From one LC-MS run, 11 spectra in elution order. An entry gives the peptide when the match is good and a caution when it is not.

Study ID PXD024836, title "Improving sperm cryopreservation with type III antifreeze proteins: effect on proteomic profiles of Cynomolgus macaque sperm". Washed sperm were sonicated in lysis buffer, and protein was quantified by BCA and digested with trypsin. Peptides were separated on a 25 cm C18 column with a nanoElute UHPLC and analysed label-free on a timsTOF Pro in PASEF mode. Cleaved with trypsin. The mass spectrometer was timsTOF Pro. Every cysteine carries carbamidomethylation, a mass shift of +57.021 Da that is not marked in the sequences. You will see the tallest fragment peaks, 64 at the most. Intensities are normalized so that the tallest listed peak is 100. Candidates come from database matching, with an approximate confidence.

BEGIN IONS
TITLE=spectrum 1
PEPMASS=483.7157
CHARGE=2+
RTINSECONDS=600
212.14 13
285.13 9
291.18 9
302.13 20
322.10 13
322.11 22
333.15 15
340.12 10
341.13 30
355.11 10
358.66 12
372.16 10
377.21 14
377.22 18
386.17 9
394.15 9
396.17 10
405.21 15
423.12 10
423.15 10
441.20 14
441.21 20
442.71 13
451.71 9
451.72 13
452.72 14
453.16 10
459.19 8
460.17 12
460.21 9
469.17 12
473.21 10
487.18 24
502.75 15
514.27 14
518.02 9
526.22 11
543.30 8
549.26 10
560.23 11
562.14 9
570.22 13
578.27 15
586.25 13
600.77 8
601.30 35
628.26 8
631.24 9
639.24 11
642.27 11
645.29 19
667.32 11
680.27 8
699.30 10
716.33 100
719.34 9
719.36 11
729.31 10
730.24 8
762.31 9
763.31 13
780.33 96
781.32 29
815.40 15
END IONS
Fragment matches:
441.21: y3 +FM[Oxidation]K
578.27: y4 +H
333.15: y5 2+ +S
780.33: y6 +D
302.13: b3 +SVD
526.22: b5 +SH
514.27: y4-CH4SO
601.30: y5-CH4SO
716.33: y6-CH4SO
762.31: y6-H2O
815.40: y7-CH4SO
Best match: SVDSHFM[Oxidation]K - 98%
Molecular formula: C41H63N11O14S
Calculated monoisotopic mass: 965.4277 Da
Intensity explained: 35%
Neutral mass: 965.417 Da

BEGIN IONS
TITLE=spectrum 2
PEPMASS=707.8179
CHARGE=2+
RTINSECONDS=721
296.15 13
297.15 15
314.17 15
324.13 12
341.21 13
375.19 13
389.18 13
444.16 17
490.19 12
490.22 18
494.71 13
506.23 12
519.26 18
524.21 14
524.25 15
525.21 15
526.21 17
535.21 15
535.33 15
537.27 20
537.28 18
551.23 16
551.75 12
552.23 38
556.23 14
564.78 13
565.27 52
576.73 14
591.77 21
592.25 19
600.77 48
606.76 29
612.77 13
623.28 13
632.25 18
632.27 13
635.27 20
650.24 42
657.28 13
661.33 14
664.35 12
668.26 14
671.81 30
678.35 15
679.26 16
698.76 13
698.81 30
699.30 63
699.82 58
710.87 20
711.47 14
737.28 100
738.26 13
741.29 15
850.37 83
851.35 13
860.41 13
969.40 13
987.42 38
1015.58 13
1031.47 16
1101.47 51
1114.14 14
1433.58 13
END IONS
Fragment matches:
375.19: y3 +EAR
490.22: y4 +D
650.24: y5 +C
737.28: y6 +S
850.37: y7 +L
987.42: y8 +H
1101.47: y9 +N
551.23: y9 2+
600.77: y10 2+ +V
314.17: b3 +DVV
565.27: b5 +NH
678.35: b6 +L
969.40: y8-H2O
591.77: y10-H2O 2+
592.25: y10-NH3 2+
296.15: b3-H2O
661.33: b6-NH3
576.73: b10-NH3 2+
698.81: parent-H2O 2+
699.30: parent-NH3 2+
Best match: DVVNHLSCDEAR - 99%
Molecular formula: C56H91N19O22S
Calculated monoisotopic mass: 1413.6307 Da
Intensity explained: 48%
Neutral mass: 1413.621 Da

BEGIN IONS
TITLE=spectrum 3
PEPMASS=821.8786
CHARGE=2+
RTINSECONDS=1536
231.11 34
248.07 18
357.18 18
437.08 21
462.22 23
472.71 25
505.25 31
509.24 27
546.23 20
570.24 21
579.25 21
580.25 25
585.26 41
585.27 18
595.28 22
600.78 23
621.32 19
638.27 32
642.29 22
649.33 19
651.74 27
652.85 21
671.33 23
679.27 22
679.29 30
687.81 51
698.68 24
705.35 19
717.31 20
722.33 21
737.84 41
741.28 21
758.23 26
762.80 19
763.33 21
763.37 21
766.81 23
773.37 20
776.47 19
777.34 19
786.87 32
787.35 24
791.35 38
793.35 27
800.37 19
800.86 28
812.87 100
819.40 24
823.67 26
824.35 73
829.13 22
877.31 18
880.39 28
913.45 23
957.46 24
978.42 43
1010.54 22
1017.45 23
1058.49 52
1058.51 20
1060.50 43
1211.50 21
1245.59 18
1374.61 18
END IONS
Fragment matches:
649.33: y5
763.37: y6 +N
957.46: y8 +HG
1058.51: y9 +T
737.84: y12 2+ +TWE
585.27: b5
880.39: b8 +THG
812.87: parent-H2O 2+
Best match: APTWETHGNLMTER - 45%; alternatively something unlisted - 55%
Neutral mass: 1641.743 Da

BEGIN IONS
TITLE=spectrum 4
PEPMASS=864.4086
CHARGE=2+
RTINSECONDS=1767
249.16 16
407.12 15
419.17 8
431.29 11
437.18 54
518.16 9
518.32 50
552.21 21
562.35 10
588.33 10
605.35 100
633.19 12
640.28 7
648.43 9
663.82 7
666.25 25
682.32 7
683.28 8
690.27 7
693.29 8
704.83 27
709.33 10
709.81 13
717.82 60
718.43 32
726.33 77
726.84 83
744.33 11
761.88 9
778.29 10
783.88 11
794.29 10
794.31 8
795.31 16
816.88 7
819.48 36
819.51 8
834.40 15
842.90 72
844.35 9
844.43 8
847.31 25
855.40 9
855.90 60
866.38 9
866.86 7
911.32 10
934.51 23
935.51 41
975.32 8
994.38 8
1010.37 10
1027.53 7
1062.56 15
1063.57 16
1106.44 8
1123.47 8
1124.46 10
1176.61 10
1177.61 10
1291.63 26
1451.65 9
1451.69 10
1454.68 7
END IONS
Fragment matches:
431.29: y3 +K[Carbamyl]LK
518.32: y4 +S
605.35: y5 +S
718.43: y6 +I
819.48: y7 +T
934.51: y8 +D
1062.56: y9 +Q
1176.61: y10 +N
1291.63: y11 +D
1451.65: y12 +C
726.33: y12 2+
437.18: b3 +YIC
552.21: b4 +D
666.25: b5 +N
794.31: b6 +Q
1010.37: b8 +DT
588.33: y5-NH3
717.82: y12-NH3 2+
419.17: b3-H2O
1106.44: b9-NH3
249.16: a2
855.40: parent-H2O 2+
855.90: parent-NH3 2+
726.84: y12 2+ isotope
1063.57: y9 isotope
1177.61: y10 isotope
Best match: YICDNQDTISSK[Carbamyl]LK - 90%
Molecular formula: C72H118N20O27S
Calculated monoisotopic mass: 1726.8196 Da
Intensity explained: 62%
Neutral mass: 1726.803 Da

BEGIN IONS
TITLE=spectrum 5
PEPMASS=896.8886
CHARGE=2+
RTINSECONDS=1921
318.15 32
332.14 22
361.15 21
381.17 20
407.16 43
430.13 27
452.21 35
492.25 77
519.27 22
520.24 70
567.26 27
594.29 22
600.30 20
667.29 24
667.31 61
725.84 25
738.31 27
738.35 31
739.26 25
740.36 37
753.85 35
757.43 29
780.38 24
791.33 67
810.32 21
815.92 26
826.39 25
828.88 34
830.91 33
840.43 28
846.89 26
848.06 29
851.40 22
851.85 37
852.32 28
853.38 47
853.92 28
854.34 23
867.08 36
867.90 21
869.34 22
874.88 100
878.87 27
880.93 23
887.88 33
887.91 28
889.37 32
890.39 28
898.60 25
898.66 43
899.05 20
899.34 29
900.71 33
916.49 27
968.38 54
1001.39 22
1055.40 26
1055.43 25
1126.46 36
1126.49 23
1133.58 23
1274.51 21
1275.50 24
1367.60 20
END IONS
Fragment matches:
810.32: y6
968.38: y8 +AS
1055.43: y9 +S
1126.46: y10 +A
407.16: b4
520.24: b5 +L
667.31: b6 +F
738.35: b7 +A
492.25: a5
887.88: parent-H2O 2+
Best match: PDGHLFASASCDCTVR - 70%; alternatively something unlisted - 30%
Neutral mass: 1791.763 Da

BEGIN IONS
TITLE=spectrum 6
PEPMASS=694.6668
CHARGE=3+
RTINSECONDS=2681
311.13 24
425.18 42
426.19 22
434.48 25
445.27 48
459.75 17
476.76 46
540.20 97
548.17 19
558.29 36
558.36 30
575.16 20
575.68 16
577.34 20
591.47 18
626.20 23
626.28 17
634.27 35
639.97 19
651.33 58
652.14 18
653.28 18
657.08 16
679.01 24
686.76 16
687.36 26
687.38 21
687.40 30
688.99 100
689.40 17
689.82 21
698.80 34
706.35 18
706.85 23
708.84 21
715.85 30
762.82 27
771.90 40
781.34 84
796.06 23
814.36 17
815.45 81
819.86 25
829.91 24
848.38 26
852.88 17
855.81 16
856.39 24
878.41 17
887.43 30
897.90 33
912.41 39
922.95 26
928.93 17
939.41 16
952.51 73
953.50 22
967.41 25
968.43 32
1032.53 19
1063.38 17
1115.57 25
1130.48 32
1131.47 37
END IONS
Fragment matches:
445.27: y4
558.36: y5 +L
687.40: y6 +E
815.45: y7 +Q
952.51: y8 +H
476.76: y8 2+
1115.57: y9 +Y
558.29: y9 2+
651.33: y10 2+ +W
771.90: y12 2+ +LQ
540.20: b5
653.28: b6 +L
781.34: b7 +Q
967.41: b8 +W
1130.48: b9 +Y
634.27: b10 2+ +H
762.82: b12 2+ +QE
968.43: b16 2+
706.35: y11-H2O 2+
706.85: y11-NH3 2+
311.13: b3-NH3
425.18: b4-H2O
688.99: parent-NH3 3+
Best match: QQADD[Dehydrated]LQWYHQELGQLK - 45%; alternatively QQAD[Dehydrated]DLQWYHQELGQLK - 40%
Too few site-determining ions to place the modification firmly.
Neutral mass: 2080.979 Da

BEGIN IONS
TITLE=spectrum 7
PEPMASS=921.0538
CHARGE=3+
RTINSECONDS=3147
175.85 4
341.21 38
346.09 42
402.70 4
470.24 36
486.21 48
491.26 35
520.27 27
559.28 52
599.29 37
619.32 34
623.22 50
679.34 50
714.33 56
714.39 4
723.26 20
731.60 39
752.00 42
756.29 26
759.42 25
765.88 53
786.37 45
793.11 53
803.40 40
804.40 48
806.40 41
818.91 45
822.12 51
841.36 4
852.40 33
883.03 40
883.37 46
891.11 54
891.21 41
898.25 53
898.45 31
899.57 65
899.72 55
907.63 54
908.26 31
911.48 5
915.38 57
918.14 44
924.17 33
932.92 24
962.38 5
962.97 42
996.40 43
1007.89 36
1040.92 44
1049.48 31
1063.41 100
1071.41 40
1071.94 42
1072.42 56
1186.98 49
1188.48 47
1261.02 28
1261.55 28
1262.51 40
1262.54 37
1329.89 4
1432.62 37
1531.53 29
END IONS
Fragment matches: no assignments
Best match: not identified
Neutral mass: 2760.140 Da

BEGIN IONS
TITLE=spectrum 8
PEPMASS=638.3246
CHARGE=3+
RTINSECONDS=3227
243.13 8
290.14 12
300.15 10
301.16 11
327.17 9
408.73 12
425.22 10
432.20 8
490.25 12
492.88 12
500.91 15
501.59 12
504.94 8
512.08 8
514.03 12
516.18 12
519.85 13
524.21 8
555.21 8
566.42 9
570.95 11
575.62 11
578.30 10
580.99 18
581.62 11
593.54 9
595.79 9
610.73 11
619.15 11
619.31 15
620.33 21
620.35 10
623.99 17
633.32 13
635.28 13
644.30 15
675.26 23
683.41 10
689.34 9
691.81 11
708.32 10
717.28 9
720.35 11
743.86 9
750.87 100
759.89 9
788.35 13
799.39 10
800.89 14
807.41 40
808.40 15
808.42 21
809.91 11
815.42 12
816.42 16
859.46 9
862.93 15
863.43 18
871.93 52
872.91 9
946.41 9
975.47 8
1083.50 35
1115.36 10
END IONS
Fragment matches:
290.14: y2 +DR
490.25: y4 +LS
619.31: y5 +E
815.42: y7 +PV
750.87: y13 2+
807.41: y14 2+ +I
871.93: y15 2+ +E
300.15: b3 +GIE
644.30: y11-NH3 2+
862.93: y15-H2O 2+
863.43: y15-NH3 2+
759.89: b14-H2O 2+
Best match: GIEILT[Dehydrated]DMSRPVELSDR - 15%; alternatively GIEILTDMS[Dehydrated]RPVELSDR - 10%; alternatively GIEILTD[Dehydrated]MSRPVELSDR - 10%; alternatively something unlisted - 65%
Too few site-determining ions to place the modification firmly.
Neutral mass: 1911.952 Da

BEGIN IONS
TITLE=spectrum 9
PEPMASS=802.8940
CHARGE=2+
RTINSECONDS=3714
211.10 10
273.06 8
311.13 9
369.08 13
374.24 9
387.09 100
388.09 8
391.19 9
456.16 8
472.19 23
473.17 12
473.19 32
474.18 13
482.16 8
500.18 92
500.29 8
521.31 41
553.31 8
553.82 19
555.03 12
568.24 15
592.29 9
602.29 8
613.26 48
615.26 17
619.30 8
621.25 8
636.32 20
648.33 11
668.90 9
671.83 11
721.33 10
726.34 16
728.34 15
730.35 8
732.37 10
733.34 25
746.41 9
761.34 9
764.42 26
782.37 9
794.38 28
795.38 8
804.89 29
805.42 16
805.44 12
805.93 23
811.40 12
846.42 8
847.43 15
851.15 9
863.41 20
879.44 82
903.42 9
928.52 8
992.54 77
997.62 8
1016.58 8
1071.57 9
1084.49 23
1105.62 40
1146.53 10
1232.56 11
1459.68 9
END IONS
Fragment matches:
374.24: y3 +NIK
521.31: y4 +F
636.32: y5 +D
764.42: y6 +K
879.44: y7 +D
992.54: y8 +L
1105.62: y9 +L
553.31: y9 2+
387.09: b3 +CEN[Ammonia-loss]
500.18: b4 +L
613.26: b5 +L
726.34: b6 +L
1084.49: b9 +DKD
619.30: y5-NH3
746.41: y6-H2O
369.08: b3-H2O
482.16: b4-H2O
721.33: b12-NH3 2+
794.38: parent-NH3 2+
Best match: CEN[Ammonia-loss]LLLDKDFNIK - 75%; alternatively something unlisted - 25%
Neutral mass: 1603.773 Da

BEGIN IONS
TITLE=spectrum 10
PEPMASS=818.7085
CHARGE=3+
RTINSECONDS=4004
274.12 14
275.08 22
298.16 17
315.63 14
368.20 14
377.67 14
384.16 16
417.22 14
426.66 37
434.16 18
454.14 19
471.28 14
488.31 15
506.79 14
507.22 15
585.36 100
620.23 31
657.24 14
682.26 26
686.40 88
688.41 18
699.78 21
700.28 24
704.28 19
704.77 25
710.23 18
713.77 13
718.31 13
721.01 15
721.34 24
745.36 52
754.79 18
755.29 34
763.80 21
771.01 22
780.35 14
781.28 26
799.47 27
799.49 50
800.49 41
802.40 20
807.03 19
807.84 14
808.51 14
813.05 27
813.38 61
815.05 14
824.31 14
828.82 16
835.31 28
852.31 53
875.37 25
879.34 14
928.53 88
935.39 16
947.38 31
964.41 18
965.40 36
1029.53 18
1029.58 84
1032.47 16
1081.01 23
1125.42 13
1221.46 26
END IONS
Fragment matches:
488.31: y4
585.36: y5 +P
686.40: y6 +T
799.49: y7 +L
928.53: y8 +E
1029.58: y9 +T
745.36: y12 2+ +CNW
781.28: b6
852.31: b7 +A
426.66: b7 2+
965.40: b8 +L
1125.42: b9 +C
620.23: b10 2+ +N
763.80: b12 2+ +WT
935.39: b15 2+ +ELT
471.28: y4-NH3
377.67: b7-H3PO4 2+
947.38: b8-H2O
1221.46: b10-H2O
704.28: b11-H2O 2+
704.77: b11-NH3 2+
754.79: b12-H2O 2+
755.29: b12-NH3 2+
813.05: parent-NH3 3+
274.12: internal LC
275.08: internal CN
813.38: parent-NH3 3+ isotope
Best match: ERS[Phospho]EQAALCNWTELTPEVLK - 90%
Molecular formula: C102H165N28O38PS
Calculated monoisotopic mass: 2453.1298 Da
Intensity explained: 60%
Neutral mass: 2453.104 Da

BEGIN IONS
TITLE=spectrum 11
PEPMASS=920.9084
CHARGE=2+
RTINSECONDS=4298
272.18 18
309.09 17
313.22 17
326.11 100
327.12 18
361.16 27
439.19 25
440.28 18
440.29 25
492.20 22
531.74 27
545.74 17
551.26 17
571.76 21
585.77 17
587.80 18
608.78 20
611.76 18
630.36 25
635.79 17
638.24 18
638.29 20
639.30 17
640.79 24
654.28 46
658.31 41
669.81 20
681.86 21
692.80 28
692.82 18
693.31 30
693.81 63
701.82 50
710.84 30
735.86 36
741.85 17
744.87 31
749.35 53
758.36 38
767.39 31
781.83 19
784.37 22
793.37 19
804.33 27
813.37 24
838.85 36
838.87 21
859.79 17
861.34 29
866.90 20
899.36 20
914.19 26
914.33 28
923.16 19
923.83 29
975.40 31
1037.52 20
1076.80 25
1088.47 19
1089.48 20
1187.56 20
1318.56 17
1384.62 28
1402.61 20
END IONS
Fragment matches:
326.11: y2 +CF
439.19: y3 +I
654.28: y5 +QS
1037.52: y9
804.33: b7
861.34: b8 +G
975.40: b9 +N
1088.47: b10 +L
1187.56: b11 +V
658.31: b12 2+ +Q
1402.61: b13 +S
701.82: b13 2+
758.36: b14 2+ +I
585.77: b11-NH3 2+
1384.62: b13-H2O
692.82: b13-H2O 2+
693.31: b13-NH3 2+
749.35: b14-H2O 2+
1089.48: b10 isotope
Best match: TDTAMHFGNLVQSICF - 80%; alternatively something unlisted - 20%
Neutral mass: 1839.802 Da